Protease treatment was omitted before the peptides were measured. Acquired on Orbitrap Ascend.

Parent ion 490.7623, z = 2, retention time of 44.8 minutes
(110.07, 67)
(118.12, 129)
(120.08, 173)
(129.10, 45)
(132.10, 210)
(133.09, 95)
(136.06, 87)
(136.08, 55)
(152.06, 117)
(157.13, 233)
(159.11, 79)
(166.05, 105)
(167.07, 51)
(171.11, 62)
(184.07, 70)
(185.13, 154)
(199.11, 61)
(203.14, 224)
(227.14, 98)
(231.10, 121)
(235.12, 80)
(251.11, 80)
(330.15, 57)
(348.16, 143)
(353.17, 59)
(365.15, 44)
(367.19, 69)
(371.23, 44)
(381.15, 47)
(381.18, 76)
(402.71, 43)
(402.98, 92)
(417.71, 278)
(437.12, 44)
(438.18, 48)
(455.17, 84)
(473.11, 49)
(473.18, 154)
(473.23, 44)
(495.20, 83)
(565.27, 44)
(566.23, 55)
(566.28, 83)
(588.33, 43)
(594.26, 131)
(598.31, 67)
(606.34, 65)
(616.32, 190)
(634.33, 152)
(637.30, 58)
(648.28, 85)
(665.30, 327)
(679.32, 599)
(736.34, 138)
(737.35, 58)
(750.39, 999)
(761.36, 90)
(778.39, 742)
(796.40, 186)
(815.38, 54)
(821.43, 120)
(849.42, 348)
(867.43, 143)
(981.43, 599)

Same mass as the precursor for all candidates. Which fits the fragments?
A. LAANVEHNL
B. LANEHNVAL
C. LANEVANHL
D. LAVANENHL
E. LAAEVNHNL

It is B, LANEHNVAL.

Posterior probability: 0.99
Fragment matches:
ion	m/z
y1 +L	132.10
y2 +A	203.14
y7	796.40
y8 +A	867.43
b2 +LA	185.13
b5 +NEH	565.27
b6 +N	679.32
b7 +V	778.39
b8 +A	849.42
b7-17	761.36
b7-17^2	381.18
a2	157.13
a7	750.39
a8	821.43
int(NEH)	381.15
int(NEHN)	495.20
imm. H	110.07